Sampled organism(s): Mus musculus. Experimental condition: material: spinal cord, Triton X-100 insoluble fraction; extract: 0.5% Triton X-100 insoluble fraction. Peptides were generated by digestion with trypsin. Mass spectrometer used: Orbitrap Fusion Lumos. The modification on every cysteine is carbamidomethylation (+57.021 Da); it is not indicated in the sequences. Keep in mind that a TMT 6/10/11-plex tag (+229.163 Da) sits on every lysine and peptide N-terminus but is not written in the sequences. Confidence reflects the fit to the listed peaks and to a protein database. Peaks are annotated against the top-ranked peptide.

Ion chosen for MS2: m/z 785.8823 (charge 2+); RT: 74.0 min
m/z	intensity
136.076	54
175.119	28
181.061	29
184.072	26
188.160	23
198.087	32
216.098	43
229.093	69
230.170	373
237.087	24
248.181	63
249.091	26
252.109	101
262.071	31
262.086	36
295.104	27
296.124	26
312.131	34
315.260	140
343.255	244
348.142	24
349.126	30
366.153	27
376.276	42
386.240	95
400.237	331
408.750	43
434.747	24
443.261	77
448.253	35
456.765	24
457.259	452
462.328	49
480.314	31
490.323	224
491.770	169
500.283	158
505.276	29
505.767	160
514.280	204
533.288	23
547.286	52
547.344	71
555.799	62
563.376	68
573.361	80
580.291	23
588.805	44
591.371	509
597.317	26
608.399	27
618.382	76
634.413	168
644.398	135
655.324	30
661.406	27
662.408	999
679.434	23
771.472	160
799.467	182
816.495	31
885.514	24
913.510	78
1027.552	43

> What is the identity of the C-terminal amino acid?
Tyrosine (Y).

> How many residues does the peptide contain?
Residues: 11.

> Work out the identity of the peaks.
mz,ion
136.076,Y immonium
198.087,int(TN-H2O)
216.098,int(TN)
229.093,int(NN)
230.170,whole tag
249.091,int(M(+15.99)T)
252.109,int(HN)
262.086,int(NM(+15.99))
296.124,y2
315.260,a1
343.255,b1
366.153,int(HNN)
400.237,b5++
448.253,b6-H2O++
457.259,b6++
462.328,a2
490.323,b2
505.276,b7-H2O++
505.767,b7-NH3++
514.280,b7++
563.376,a3
573.361,b3-H2O
591.371,b3
634.413,a4
644.398,b4-H2O
662.408,b4
771.472,a5
799.467,b5
885.514,a6
913.510,b6
1027.552,b7

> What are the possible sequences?
LFTAHNNM(+15.99)TNY (high, 99%)